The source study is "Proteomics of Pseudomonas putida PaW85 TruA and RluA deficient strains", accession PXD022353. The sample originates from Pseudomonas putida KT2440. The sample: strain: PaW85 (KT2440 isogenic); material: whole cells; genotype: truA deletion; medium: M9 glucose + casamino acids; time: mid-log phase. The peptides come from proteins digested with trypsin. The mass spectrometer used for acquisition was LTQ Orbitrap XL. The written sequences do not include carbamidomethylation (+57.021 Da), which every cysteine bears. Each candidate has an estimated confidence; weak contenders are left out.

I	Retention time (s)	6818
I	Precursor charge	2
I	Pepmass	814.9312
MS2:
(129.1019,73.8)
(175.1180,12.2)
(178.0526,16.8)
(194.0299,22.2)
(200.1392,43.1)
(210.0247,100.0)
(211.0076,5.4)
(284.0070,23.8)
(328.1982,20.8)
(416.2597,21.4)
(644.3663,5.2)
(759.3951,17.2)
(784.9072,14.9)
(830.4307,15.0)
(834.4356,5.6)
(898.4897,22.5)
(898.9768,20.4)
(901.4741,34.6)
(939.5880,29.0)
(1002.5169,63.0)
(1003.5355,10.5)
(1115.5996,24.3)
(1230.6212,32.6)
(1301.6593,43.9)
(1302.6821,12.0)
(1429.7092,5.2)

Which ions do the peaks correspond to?
175.1180 = y1, 200.1392 = b2, 328.1982 = b3, 416.2597 = y4, 644.3663 = y6, 759.3951 = y7, 830.4307 = y8, 901.4741 = y9, 1002.5169 = y10, 1115.5996 = y11, 1230.6212 = y12, 1301.6593 = y13, 1429.7092 = y14

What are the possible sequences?
AKQADLTAADLDAAVR
Confidence: firm, 99%